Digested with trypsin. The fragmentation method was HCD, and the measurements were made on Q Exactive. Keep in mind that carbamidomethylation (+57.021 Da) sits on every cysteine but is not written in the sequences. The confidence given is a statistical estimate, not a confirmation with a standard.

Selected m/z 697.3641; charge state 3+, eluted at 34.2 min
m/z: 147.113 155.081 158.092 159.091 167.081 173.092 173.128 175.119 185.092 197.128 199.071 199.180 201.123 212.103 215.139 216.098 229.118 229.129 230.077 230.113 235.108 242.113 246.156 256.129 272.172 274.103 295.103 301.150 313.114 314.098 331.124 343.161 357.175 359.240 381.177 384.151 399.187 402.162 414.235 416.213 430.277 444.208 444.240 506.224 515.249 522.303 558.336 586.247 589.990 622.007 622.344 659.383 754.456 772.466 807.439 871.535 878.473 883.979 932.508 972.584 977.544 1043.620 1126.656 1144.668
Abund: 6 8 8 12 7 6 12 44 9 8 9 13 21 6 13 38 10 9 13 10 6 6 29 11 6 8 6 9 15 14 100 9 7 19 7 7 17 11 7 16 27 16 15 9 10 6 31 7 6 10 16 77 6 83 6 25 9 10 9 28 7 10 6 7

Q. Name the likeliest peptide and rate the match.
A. TNDIAGDGTTTATVLTQAIAR 99%

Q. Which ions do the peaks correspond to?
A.
m/z 175.119: y1
m/z 246.156: y2
m/z 359.240: y3
m/z 430.277: y4
m/z 558.336: y5
m/z 659.383: y6
m/z 772.466: y7
m/z 871.535: y8
m/z 972.584: y9
m/z 1043.620: y10
m/z 1144.668: y11
m/z 216.098: b2
m/z 331.124: b3
m/z 444.208: b4
m/z 515.249: b5
m/z 158.092: y1-NH3
m/z 229.129: y2-NH3
m/z 754.456: y7-H2O
m/z 1126.656: y11-H2O
m/z 199.071: b2-NH3
m/z 313.114: b3-H2O
m/z 314.098: b3-NH3
m/z 416.213: a4
m/z 155.081: int. TA-H2O
m/z 173.092: int. TA
m/z 173.128: int. TV-CO
m/z 197.128: int. LT-H2O
m/z 201.123: int. TV
m/z 212.103: int. TQ-H2O
m/z 215.139: int. LT
m/z 229.118: int. DI
m/z 230.077: int. ND
m/z 230.113: int. TQ
m/z 274.103: int. DGT
m/z 301.150: int. TQA
m/z 343.161: int. NDI
m/z 357.175: int. DIAG
m/z 414.235: int. LTQA